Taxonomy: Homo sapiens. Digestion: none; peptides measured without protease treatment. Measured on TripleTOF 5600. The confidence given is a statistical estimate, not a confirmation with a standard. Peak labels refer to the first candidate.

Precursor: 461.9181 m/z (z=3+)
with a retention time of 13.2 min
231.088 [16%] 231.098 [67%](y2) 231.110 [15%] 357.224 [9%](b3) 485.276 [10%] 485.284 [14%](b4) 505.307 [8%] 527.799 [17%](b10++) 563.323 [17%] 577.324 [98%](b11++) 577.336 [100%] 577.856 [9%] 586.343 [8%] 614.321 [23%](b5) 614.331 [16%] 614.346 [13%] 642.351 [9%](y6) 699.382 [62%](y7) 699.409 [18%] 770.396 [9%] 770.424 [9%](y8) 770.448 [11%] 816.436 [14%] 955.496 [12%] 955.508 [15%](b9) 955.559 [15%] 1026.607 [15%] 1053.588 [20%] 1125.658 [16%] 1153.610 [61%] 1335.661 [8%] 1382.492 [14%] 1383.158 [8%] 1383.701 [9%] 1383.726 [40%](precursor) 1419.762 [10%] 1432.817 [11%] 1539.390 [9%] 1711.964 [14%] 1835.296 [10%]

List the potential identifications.
IRSQEAGGRVVPD
Confidence: 0.99
Close rivals: none in contention

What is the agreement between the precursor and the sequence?
Using the theoretical m/z of 461.9162, one obtains an error of +4.2 ppm.

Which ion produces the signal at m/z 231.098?
The identity of the m/z 231.098 peak is y2: the last 2 residues (PD), charge 1+.

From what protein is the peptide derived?
CD151 antigen (CD151, P48509), residues 170 to 182.